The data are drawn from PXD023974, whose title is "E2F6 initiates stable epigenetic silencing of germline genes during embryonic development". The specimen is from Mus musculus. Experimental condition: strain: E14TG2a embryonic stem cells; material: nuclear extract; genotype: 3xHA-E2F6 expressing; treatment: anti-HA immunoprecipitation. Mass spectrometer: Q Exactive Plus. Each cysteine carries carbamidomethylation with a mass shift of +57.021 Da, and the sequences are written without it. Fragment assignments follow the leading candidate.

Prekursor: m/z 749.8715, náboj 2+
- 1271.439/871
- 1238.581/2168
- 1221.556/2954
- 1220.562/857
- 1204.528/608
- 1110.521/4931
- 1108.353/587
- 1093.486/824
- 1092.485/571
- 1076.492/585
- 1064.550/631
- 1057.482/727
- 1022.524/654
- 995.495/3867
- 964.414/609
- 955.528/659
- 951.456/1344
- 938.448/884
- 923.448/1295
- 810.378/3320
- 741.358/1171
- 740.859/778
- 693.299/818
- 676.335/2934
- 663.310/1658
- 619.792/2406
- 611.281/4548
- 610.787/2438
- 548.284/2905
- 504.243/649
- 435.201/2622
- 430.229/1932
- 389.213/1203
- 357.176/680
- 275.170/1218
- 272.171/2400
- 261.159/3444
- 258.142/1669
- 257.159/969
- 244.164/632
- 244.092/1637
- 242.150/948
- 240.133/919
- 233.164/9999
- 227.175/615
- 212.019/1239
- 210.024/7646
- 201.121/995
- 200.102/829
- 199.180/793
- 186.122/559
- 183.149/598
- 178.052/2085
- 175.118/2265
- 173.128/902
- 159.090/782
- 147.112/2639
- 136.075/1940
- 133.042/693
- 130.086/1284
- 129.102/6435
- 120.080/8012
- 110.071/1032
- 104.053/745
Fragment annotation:
m/z 147.112: y1 +K
m/z 275.170: y2 +Q
m/z 435.201: y3 +C
m/z 548.284: y4 +L
m/z 663.310: y5 +D
m/z 810.378: y6 +F
m/z 995.495: y8 +GK
m/z 1110.521: y9 +D
m/z 1238.581: y10 +Q
m/z 619.792: y10++
m/z 676.335: y11++ +L
m/z 261.159: b2 +FL
m/z 389.213: b3 +Q
m/z 504.243: b4 +D
m/z 951.456: b8
m/z 129.102: y1-H2O
m/z 130.086: y1-NH3
m/z 257.159: y2-H2O
m/z 258.142: y2-NH3
m/z 1093.486: y9-NH3
m/z 1220.562: y10-H2O
m/z 1221.556: y10-NH3
m/z 610.787: y10-H2O++
m/z 611.281: y10-NH3++
m/z 233.164: a2
m/z 923.448: a8
m/z 740.859: parent-H2O++
m/z 741.358: parent-NH3++
m/z 186.122: int(GK)
m/z 242.150: int(LQ)
m/z 244.092: int(QD)
m/z 357.176: int(LQD)
m/z 120.080: imm(F)
m/z 133.042: imm(C(cam))
Putative peptide: FLQDGKFDLCQK [confident]
Error: -0.1 ppm
Cleavages seen: 10 of 11
Protein: Shugoshin 2A (Sgo2a, Q7TSY8)
Residues: 497-508
Protein's organism: Mus musculus
Neutral mass: 1497.728 Da
Order not fixed by the main ion series: G5-K6